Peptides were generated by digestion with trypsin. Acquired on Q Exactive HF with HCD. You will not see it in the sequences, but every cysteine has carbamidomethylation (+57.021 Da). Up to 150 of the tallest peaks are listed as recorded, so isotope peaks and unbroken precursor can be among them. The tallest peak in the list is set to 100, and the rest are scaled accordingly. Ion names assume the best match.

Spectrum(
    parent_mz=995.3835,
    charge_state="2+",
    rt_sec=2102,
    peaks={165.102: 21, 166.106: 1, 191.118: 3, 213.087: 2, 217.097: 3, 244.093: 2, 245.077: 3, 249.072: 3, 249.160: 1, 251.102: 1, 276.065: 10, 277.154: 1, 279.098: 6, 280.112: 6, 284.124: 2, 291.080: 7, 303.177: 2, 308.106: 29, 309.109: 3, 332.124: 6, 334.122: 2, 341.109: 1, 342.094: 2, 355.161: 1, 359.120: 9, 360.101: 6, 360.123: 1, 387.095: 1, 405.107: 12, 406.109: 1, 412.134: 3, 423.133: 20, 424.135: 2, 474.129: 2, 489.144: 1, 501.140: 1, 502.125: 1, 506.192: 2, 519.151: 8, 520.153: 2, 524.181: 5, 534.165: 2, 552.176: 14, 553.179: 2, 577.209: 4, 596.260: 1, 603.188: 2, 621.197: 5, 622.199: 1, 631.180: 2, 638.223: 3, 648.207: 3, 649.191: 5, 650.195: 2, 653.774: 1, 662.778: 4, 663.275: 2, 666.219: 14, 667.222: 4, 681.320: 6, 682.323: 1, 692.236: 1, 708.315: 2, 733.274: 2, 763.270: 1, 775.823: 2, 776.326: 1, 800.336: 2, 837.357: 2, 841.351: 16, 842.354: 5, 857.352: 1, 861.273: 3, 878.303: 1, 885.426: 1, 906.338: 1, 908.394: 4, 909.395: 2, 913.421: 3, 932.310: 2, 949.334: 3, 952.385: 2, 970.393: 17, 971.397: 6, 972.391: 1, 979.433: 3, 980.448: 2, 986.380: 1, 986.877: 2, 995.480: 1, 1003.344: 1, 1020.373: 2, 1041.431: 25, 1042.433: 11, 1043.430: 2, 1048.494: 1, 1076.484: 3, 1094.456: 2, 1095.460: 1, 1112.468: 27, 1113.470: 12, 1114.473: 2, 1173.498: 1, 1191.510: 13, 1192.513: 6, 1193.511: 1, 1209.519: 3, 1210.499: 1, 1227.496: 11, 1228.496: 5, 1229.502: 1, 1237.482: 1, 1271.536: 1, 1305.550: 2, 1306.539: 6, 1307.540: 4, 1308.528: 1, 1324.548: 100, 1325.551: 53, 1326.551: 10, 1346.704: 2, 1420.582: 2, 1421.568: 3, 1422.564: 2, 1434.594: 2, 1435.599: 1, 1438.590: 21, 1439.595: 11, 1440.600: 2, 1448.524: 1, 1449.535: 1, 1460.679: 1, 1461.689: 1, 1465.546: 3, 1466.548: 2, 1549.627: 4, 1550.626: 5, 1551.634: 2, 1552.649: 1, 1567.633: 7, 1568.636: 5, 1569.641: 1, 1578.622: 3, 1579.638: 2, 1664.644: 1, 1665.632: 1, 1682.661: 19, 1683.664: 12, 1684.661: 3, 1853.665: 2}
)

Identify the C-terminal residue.
It is aspartate (D).

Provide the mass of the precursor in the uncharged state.
A neutral mass of 1988.752 Da follows from (m/z − 1.00728) × 2.

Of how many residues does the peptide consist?
16 residues long.

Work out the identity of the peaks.
1324.548  y(11)
1325.551  y(11) iso1
308.106  b(2)
1112.468  y(9)
1041.431  y(8)
1438.590  y(12)
423.133  b(3)
1682.661  y(14)
970.393  y(7)
841.351  y(6)
552.176  b(4)
666.219  b(5)
1683.664  y(14) iso1
405.107  int(CDE)
1113.470  y(9) iso1
1439.595  y(12) iso1
1227.496  y(10)
1042.433  y(8) iso1
276.065  int(CD)
1326.551  y(11) iso2
359.120  int(DEN)
519.151  int(CDEN)
1567.633  y(13)
280.112  a(2)
1306.539  y(11)-18
279.098  int(YD)
971.397  y(7) iso1
681.320  y(5)
1550.626  y(13)-18 iso1
1568.636  y(13) iso1
649.191  b(5)-17
842.354  y(6) iso1
524.181  a(4)
1228.496  y(10) iso1
662.778  y(11)^2+
1549.627  y(13)-18
1307.540  y(11)-18 iso1
667.222  b(5) iso1
245.077  int(DE)
1578.622  b(13)
412.134  y(3)
861.273  b(7)-17
1684.661  y(14) iso2
309.109  b(2) iso1
249.072  y(2)
949.334  b(8)
1421.568  y(12)-17
648.207  b(5)-18
638.223  a(5)
1465.546  b(12)
1440.600  y(12) iso2
952.385  y(7)-18
284.124  int(PDA)
424.135  b(3) iso1
932.310  b(8)-17
1043.430  y(8) iso2
663.275  y(11)^2+ iso1
1094.456  y(9)-18
1579.638  b(13) iso1
1020.373  b(9)
986.877  parent-17^2+
733.274  b(12)^2+
1114.473  y(9) iso2
534.165  b(4)-18
1420.582  y(12)-18
553.179  b(4) iso1
213.087  int(PD)
1466.548  b(12) iso1
520.153  int(CDEN) iso1
244.093  int(EN)
1422.564  y(12)-17 iso1
650.195  b(5)-17 iso1
1551.634  y(13)-18 iso2
249.160  int(IY-28)
355.161  int(PDAA)
251.102  int(YD-28)
682.323  y(5) iso1
878.303  b(7)
1569.641  y(13) iso2
1664.644  y(14)-18
1229.502  y(10) iso2
653.774  y(11)-18^2+
986.380  parent-18^2+
341.109  int(DEN-18)
387.095  int(CDE-18)
1003.344  b(9)-17
406.109  int(CDE) iso1
1095.460  y(9)-18 iso1
277.154  int(IY)
763.270  b(6)
1448.524  b(12)-17
1552.649  y(13)-18 iso3
360.123  int(DEN) iso1

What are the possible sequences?
FCDENPDAAECRIYDD
Match confidence: 99%

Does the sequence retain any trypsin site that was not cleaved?
Cleavage did not occur after R12; the total is 1.

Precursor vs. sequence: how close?
Theoretical m/z 995.3831; mass error +0.4 ppm.

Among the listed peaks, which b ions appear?
b2, b3, b4, b5, b6, b7, b8, b9, b12 and b13.

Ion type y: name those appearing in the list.
y2, y3, y5, y6, y7, y8, y9, y10, y11, y12, y13 and y14.